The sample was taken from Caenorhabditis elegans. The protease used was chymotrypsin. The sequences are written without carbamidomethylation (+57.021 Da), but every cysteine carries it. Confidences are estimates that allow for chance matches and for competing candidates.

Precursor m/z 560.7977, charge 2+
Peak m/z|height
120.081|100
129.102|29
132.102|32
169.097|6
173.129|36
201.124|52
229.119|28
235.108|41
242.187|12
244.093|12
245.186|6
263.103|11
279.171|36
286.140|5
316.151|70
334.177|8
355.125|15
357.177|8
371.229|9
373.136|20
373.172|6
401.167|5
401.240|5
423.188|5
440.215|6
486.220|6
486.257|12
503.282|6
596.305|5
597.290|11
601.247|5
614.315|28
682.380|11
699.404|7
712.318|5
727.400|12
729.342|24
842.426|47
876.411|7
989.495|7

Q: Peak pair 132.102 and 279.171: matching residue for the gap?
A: Gap of 147.069 observed, consistent with residue mass 147.068 for phenylalanine (F).

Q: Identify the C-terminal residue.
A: L/I, leucine or isoleucine.

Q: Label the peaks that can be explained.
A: y1 +L (132.102), y2 +F (279.171), b2 +IK (242.187), b3 +E (371.229), b4 +D (486.257), b5 +Q (614.315), b6 +I (727.400), b7 +D (842.426), b8 +F (989.495), b5-H2O (596.305), b5-NH3 (597.290), a6 (699.404), internal-ID-CO (201.124), internal-ID (229.119), internal-DF-CO (235.108), internal-DQ (244.093), internal-DF (263.103), internal-EDQ-H2O (355.125), internal-DQI (357.177), internal-EDQ (373.136), internal-KED (373.172), internal-EDQI (486.220), imm(F) (120.081)

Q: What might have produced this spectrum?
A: IKEDQIDFL
Probability correct: 99%
Could also be: none close